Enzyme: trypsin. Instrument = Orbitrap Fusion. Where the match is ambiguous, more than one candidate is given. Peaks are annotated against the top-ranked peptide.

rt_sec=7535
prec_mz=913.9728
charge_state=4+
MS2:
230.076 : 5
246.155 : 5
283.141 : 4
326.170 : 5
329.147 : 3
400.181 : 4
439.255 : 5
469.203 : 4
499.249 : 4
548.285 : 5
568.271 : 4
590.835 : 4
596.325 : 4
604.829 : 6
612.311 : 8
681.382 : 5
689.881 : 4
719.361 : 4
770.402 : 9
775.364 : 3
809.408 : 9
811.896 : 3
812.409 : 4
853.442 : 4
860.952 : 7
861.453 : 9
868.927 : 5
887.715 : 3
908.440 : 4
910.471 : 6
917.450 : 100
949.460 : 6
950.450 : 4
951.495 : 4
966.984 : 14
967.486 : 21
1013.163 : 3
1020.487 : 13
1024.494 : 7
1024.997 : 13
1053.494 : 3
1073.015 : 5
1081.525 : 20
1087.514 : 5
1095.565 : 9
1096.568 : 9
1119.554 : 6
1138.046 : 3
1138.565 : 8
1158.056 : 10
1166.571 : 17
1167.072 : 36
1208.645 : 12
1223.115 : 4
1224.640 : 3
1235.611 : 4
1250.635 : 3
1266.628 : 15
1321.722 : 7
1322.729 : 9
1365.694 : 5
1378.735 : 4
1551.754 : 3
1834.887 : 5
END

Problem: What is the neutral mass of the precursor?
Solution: 3651.862 Da, found by subtracting 1.00728 from the m/z and multiplying the difference by 4.

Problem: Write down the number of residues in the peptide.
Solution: A total of 35 residues.

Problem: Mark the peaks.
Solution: y2 +AR = 246.155 | y6 = 719.361 | y8 +TE = 949.460 | y9 +A = 1020.487 | y10 +V = 1119.554 | y11 +F = 1266.628 | y12 +V = 1365.694 | y14 +GE = 1551.754 | y15(2+) +A = 811.896 | y16(2+) +N = 868.927 | y17(2+) +P = 917.450 | y18(2+) +V = 966.984 | y19(2+) +D = 1024.494 | y20(2+) +N = 1081.525 | y21(2+) +L = 1138.046 | y22(2+) +G = 1166.571 | y23(2+) +L = 1223.115 | y24(3+) +I = 853.442 | b8 = 770.402 | b11 +PVE = 1095.565 | b11(2+) = 548.285 | b12 +I = 1208.645 | b12(2+) = 604.829 | b13 +L = 1321.722 | b14 +G = 1378.735 | b14(2+) = 689.881 | b17(2+) +LND = 860.952 | y17-H2O(2+) = 908.440 | y20-NH3(2+) = 1073.015 | y22-NH3(2+) = 1158.056 | b12-NH3(2+) = 596.325 | int. ND = 230.076 | int. PNA = 283.141 | int. PVE = 326.170 | int. NDV = 329.147 | int. GLND = 400.181 | int. PVEI = 439.255 | int. PNAGE = 469.203 | int. PNAGEV = 568.271 | b17(2+) isotope = 861.453 | y18(2+) isotope = 967.486 | y19(2+) isotope = 1024.997 | b11 isotope = 1096.568 | y22(2+) isotope = 1167.072 | b13 isotope = 1322.729

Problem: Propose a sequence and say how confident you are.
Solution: VKEAGPSTPVEILGLNDVPNAGEVFVATESEKEAR 99%

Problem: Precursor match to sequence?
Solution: The theoretical m/z is 913.9731, which gives an error of -0.3 ppm.